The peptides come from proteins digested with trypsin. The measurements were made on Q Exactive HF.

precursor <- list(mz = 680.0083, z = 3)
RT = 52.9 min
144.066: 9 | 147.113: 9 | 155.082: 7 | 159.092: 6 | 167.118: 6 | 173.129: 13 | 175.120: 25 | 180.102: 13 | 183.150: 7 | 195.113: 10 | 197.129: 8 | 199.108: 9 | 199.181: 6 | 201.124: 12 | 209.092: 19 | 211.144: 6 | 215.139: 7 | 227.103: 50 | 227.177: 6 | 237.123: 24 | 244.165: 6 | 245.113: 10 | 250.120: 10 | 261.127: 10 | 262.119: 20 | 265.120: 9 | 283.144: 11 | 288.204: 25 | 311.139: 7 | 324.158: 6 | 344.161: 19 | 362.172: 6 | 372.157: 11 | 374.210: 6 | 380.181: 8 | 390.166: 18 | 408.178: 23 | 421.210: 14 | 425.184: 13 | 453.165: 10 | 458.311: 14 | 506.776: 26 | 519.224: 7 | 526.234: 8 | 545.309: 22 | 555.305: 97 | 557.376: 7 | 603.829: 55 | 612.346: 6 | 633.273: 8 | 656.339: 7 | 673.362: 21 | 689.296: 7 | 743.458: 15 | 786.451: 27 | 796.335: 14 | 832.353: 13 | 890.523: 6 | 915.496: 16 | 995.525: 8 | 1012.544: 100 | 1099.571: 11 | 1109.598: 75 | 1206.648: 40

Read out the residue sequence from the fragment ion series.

The precursor, m/z 680.0083 with charge state 3+, has neutral mass 2037.003 Da.

The y series goes from the C-terminus, and its starting value is water plus a proton (19.018):
y1 175.120: +156.102 = R
y2 288.204: +113.084 = L/I
y4 545.309: +257.105 = a mass that would fit A + W, or E + Q
y5 673.362: +128.053 = Q
y6 786.451: +113.089 = L/I
y7 915.496: +129.045 = E
y8 1012.544: +97.048 = P
y9 1109.598: +97.054 = P
y10 1206.648: +97.050 = P
Subtracting the last y ion from MH+: 831.36 = an unresolved gap

b ladder as read from the N-terminus, with a proton (1.007) as the base:
b1 144.066: +143.059 = T with the terminal +42.01
b2 245.113: +101.047 = T
b3 408.178: +163.065 = Y
b ion 832.353: +424.175 = an unresolved gap

These steps get as far as [Acetyl]-TTY{424.175}PPPELQ{257.105}LR, leaving the gaps open. L is written for L/I.

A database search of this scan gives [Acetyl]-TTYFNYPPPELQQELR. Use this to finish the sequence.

FNY accounts for the 424.175 gap (calc. 424.175).
QE accounts for the 257.105 gap (calc. 257.101).
The whole peptide comes to 2036.984 Da, against 2037.003 measured.

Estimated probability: 0.99
Assigned peaks: y1 at 175.120; y2 at 288.204; y4 at 545.309; y5 at 673.362; y6 at 786.451; y7 at 915.496; y8 at 1012.544; y8++ at 506.776; y9 at 1109.598; y9++ at 555.305; y10 at 1206.648; y10++ at 603.829; b1 at 144.066; b2 at 245.113; b3 at 408.178; b6 at 832.353; y5-NH3 at 656.339; y8-NH3 at 995.525; b2-H2O at 227.103; b3-H2O at 390.166; a3 at 380.181; int(PP-CO) at 167.118; int(PP) at 195.113; int(TY-CO) at 237.123; int(FN) at 262.119; int(TY) at 265.120; int(YF-CO) at 283.144; int(YF) at 311.139; int(PPE) at 324.158; int(PPPE) at 421.210; int(YFN) at 425.184; int(TYFN) at 526.234